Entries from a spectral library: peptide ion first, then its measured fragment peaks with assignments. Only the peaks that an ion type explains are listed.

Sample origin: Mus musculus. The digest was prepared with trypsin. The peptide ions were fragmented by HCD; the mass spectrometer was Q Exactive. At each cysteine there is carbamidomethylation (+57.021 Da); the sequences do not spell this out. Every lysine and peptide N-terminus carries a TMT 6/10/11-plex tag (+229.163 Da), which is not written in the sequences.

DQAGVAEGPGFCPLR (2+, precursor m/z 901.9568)
112.087 5 Imm-R-NH3
120.081 13 Imm-F
133.043 5 Imm-C(cam)
155.082 10 internal-GP
158.093 8 y_1-NH3
175.119 36 y_1
183.150 17 internal-PL-CO
211.144 14 internal-PL
212.103 6 internal-GPG
230.170 86 whole tag
271.177 5 y_2-NH3
302.150 5 internal-PGF
345.198 100 b_1
368.229 22 y_3-NH3
371.174 11 internal-CPL
385.256 17 y_3
445.261 28 a_2
462.182 5 internal-PGFC
473.257 55 b_2
516.299 16 a_3
528.260 9 y_4-NH3
544.294 33 b_3
601.315 61 b_4
672.389 30 a_5
700.384 55 b_5
771.420 31 b_6
829.402 5 y_7-NH3
846.430 11 y_7
886.426 11 y_8-NH3
893.448 8 precursor-NH3^2+
957.485 19 b_8
1032.493 11 y_9
1103.531 17 y_10
1259.624 16 y_12
1330.661 13 y_13
1441.696 11 y_14-NH3
1458.718 13 y_14
1459.722 15 y_14 isotope
Certainty: 99%

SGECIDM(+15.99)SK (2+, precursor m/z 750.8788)
230.170 88 whole tag
289.208 8 a_1
317.203 12 b_1
374.224 6 b_2
376.276 25 y_1
463.309 14 y_2
475.272 10 a_3
503.267 22 b_3
546.345 45 y_3-CH4SO
635.302 9 a_4
661.372 17 y_4-CH4SO
663.297 17 b_4
718.877 100 precursor-CH4SO^2+
748.387 12 a_5
776.379 9 b_5
863.410 7 a_6
891.407 43 b_6
934.490 8 y_6-CH4SO
974.452 5 b_7-CH4SO
Certainty: 99%

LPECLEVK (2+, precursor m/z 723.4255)
102.055 3 Imm-E
230.170 100 whole tag
315.259 30 a_1
343.254 30 b_1
376.275 26 y_1
387.133 7 internal-PEC
403.165 2 internal-ECL
475.344 16 y_2
500.219 2 internal-PECL
541.354 2 a_3
569.350 3 b_3
586.378 2 y_3-H2O
604.386 9 y_3
629.259 3 internal-PECLE
717.470 4 y_4
728.329 1 internal-PECLEV
729.381 2 b_4
842.461 2 b_5
877.501 5 y_5
971.507 4 b_6
1103.596 15 y_7
Certainty: 99%

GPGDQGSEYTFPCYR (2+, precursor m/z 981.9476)
120.081 8 Imm-F
136.076 17 Imm-Y
155.082 2 internal-PG
158.093 7 y_1-NH3
175.119 25 y_1
230.096 9 internal-PC-CO
230.171 100 whole tag
258.091 27 internal-PC
259.197 13 a_1
270.109 7 internal-PGD
287.192 32 b_1
321.156 5 y_2-NH3
338.183 8 y_2
421.155 6 internal-PCY
441.267 8 b_3
481.188 5 y_3-NH3
556.294 75 b_4
578.241 20 y_4-NH3
595.267 27 y_4
684.353 9 b_5
741.374 6 b_6
742.334 6 y_5
828.404 8 b_7
843.381 4 y_6
939.439 6 b_8-H2O
957.450 19 b_8
1006.446 13 y_7
1120.506 5 b_9
1203.548 5 b_10-H2O
1221.549 3 b_10
1279.541 3 y_10
1390.584 10 y_11-NH3
1407.601 10 y_11
Certainty: 99%